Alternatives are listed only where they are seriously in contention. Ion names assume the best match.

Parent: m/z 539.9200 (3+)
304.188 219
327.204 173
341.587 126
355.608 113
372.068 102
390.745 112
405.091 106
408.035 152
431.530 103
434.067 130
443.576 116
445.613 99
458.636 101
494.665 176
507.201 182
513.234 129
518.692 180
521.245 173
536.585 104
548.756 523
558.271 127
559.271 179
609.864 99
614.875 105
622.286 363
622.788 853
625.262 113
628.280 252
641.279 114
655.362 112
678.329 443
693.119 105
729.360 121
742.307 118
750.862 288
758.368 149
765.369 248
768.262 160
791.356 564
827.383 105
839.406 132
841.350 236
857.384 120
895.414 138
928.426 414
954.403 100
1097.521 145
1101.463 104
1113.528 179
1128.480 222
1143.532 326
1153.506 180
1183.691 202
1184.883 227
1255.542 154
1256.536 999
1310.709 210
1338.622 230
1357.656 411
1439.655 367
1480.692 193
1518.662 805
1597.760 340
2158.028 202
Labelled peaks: y7 791.356, y8 928.426, y10++ 548.756, y11 1256.536, y13 1518.662, b7 827.383
ID: VYVC(+57.02)PAHVSADDER, probability 90%
Modified residues: carbamidomethylation on C4
Molecular formula: C68H104N20O24S
Precursor error: +7.9 ppm
Share of listed intensity explained: 24%
Precursor neutral mass: 1616.738 Da

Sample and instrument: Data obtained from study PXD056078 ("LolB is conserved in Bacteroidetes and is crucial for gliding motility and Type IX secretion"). Taxonomy: Flavobacterium johnsoniae. The sample was digested using trypsin. Data were collected on timsTOF Pro.